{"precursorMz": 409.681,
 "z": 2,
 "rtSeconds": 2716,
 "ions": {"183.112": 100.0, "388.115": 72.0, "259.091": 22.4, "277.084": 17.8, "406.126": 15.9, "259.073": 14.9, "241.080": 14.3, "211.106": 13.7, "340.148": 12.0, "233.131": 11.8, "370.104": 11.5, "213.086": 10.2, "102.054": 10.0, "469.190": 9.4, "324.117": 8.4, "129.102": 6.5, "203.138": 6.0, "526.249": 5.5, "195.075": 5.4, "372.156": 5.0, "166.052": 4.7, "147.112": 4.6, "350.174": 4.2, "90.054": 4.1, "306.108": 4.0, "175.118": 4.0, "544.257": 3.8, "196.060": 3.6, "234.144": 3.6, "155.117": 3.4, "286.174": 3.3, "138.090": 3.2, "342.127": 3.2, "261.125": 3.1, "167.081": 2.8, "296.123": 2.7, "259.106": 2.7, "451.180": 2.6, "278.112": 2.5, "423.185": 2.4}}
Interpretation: [Gln->pyro-Glu]-QVEEM[Oxidation]LA, probability 99%
Chemical formula: C34H55N7O14S
Bond coverage: 5 of 6
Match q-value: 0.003
Residues the ladder does not order: Q1-V2
Fragment matches: y1 (90.054), imm E (102.054), a2 (183.112), y2 (203.138), b2 (211.106), y3-CH4SO (286.174), b3 (340.148), y3 (350.174), internal-EEM[Oxidation]-H2O (388.115), internal-EEM[Oxidation] (406.126), b4-H2O (451.180), b4 (469.190), y5-CH4SO (544.257)

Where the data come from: Cleavage enzyme: trypsin. The instrument in this experiment was Orbitrap Fusion Lumos; ions were fragmented by HCD.